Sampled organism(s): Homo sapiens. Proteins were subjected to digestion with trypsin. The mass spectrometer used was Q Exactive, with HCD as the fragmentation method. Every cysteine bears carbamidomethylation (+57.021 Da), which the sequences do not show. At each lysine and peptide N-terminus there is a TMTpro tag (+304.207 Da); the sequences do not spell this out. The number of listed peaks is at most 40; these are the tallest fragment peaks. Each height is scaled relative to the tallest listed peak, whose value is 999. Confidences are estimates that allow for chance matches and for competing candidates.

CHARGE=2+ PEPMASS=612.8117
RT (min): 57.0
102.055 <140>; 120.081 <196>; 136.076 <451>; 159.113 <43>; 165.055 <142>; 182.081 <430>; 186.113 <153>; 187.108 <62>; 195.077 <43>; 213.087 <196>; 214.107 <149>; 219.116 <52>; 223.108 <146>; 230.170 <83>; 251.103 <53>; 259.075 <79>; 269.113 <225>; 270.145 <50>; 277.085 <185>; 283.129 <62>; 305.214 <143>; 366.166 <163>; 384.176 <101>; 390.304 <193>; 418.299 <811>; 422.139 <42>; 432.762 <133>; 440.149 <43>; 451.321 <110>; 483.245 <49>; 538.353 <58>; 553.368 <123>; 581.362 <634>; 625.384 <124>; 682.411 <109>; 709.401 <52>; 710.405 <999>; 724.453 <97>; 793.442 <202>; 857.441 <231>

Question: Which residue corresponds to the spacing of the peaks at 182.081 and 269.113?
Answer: gap=87.032; residue=serine (S); residue mass=87.032

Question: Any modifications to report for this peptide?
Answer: Yes (oxidation on M4).

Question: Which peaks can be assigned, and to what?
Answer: 182.081 y1 +Y, 269.113 y2 +S, 418.299 b1 +L, 581.362 b2 +Y, 710.405 b3 +E, 857.441 b4 +M[Oxidation], 251.103 y2-H2O, 793.442 b4-CH4SO, 390.304 a1, 553.368 a2, 682.411 a3, 159.113 internal VS-CO, 187.108 internal VS, 259.075 internal EM[Oxidation]-H2O, 277.085 internal EM[Oxidation], 422.139 internal YEM[Oxidation]-H2O, 440.149 internal YEM[Oxidation], 102.055 imm(E), 136.076 imm(Y), 305.214 whole tag

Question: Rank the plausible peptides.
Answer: LYEM[Oxidation]VSY, 99%

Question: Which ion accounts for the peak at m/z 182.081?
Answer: The annotation at m/z 182.081 is y1, which stands for the last residue (Y), charge 1+.

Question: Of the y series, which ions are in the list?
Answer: y1 and y2.

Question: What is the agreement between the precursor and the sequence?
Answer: Computed m/z 612.8107, giving +1.6 ppm error.